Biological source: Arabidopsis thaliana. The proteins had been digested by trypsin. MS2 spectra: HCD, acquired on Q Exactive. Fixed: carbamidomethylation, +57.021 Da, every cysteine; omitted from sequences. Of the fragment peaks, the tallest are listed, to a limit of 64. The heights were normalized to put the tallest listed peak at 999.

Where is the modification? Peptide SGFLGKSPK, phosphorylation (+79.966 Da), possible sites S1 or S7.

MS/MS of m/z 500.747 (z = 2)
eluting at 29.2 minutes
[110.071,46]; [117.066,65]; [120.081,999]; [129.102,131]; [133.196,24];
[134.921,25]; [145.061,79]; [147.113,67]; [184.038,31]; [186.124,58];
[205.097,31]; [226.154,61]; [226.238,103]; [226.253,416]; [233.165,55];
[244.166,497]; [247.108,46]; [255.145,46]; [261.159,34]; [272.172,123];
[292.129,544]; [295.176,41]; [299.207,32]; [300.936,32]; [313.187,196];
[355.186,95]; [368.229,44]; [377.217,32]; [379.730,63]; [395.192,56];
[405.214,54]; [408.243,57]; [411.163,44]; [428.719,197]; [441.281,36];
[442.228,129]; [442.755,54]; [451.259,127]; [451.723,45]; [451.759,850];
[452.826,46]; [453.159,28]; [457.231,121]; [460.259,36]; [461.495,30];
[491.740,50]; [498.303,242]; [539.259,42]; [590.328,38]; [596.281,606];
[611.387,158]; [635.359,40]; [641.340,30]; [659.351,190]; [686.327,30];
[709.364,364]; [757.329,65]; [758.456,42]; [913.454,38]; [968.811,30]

Compatible with b3 at 292.129, y5 at 596.281 and y6 at 709.364: S7. Not compatible: S1. SGFLGKS(+79.97)PK, modified at S7.

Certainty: secure
Explained peaks: {"120.081": "Imm-F", "451.759": "precursor-98^2", "596.281": "y5", "292.129": "b3", "244.166": "y2", "709.364": "y6", "498.303": "y5-98", "428.719": "y7^2", "313.187": "y3-98", "659.351": "b7-98", "611.387": "y6-98", "129.102": "y1-18", "457.231": "y8^2", "355.186": "y6^2", "145.061": "b2", "147.113": "y1", "117.066": "a2", "757.329": "b7", "379.730": "y7-98^2", "226.154": "y2-18", "186.124": "int. GK", "408.243": "y8-98^2", "233.165": "int. FL-28", "405.214": "b4", "491.740": "precursor-18^2", "411.163": "y3", "539.259": "y4", "758.456": "y7-98", "590.328": "b6", "913.454": "y8", "441.281": "y4-98", "261.159": "int. FL", "299.207": "int. LGK", "377.217": "a4", "205.097": "int. GF"}